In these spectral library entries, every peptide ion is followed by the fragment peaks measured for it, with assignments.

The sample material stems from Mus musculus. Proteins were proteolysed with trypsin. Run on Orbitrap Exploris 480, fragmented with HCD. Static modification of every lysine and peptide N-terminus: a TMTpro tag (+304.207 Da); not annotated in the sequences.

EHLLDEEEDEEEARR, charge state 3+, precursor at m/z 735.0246
120.082 50
175.120 100 (y1)
201.634 13 (y3^2+)
223.157 12 (internal HL-CO)
230.172 10
251.152 15 (internal HL)
266.156 11 (y4^2+)
272.167 9
277.120 17
286.164 52 (b2^2+)
305.216 9 (intact tag)
330.677 14 (y5^2+)
342.706 29 (b3^2+)
385.233 9 (y3-NH3)
386.194 13 (y6-H2O^2+)
395.199 49 (y6^2+)
402.260 12 (y3)
434.260 46 (b1)
452.713 18 (y7^2+)
456.762 33 (b5^2+)
459.191 9
479.264 9 (internal HLLD)
514.276 11 (y4-NH3)
517.235 11 (y8^2+)
521.284 16 (b6^2+)
531.304 9 (y4)
543.325 12 (a2)
555.267 19
571.320 88 (b2)
626.305 28
633.288 8
637.273 11 (y10-H2O^2+)
646.277 25 (y10^2+)
656.409 9 (a3)
660.350 10 (y5)
684.405 19 (b3)
697.342 33
729.355 13 (parent-NH3^3+)
772.362 13 (b10^2+)
789.390 27 (y6)
797.490 10 (b4)
810.428 14
876.896 9 (y14-NH3^2+)
885.405 23 (y14^2+)
887.391 13 (y7-NH3)
904.421 9 (y7)
912.517 20 (b5)
925.455 17
1012.490 24
1013.453 11
1014.967 11 (b14^2+)
1015.462 16 (b14^2+ 13C)
1021.465 19
1023.469 26
1023.972 39
1135.449 9
1274.527 13 (y10-NH3)
1291.548 19 (y10)
1346.547 9
1389.549 21 (y11-NH3)
1406.571 8 (y11)
1414.676 9 (b9)
1459.627 11
1502.636 16 (y12-NH3)
Confidence: 0.99